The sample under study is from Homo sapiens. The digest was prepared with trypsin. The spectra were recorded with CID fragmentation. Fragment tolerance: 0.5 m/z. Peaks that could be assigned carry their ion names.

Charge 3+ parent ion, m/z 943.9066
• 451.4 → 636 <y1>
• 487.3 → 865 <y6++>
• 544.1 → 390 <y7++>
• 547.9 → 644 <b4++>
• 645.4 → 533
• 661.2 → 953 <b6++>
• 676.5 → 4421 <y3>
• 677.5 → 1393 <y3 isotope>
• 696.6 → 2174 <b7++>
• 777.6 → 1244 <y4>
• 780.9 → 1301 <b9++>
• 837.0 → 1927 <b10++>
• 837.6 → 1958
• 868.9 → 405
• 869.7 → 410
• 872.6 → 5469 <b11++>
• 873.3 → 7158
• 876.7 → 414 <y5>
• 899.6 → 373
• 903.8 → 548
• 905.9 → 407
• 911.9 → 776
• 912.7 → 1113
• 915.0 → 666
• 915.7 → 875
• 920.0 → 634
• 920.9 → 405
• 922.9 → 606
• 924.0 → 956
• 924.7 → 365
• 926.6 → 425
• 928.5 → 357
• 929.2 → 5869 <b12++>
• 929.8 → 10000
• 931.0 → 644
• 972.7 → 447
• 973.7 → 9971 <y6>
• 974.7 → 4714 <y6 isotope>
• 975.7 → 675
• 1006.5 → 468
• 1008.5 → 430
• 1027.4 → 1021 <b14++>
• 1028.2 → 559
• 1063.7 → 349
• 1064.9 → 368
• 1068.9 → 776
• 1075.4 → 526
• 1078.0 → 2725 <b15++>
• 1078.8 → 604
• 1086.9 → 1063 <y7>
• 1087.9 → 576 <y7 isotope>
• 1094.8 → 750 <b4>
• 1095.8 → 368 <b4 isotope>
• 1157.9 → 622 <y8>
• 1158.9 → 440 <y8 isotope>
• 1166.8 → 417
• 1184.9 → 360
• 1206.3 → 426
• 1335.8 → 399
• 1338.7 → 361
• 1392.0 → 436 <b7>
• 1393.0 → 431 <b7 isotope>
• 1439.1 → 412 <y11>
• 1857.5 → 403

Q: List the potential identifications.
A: (tmtpro)-DK(tmtpro)LEPEAPALALPVTPQK(tmtpro) [0.99]

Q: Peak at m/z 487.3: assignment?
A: The peak at m/z 487.3 belongs to y6++, i.e. the last 6 residues (PVTPQK), charge 2+.

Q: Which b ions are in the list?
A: b4, b6, b7, b9, b10, b11, b12, b14 and b15.

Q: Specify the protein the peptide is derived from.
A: RNA polymerase II-associated protein 1 (RPAP1, Q9BWH6), residues 307 to 324.

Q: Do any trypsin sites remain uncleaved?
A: 1, C-terminal to K2.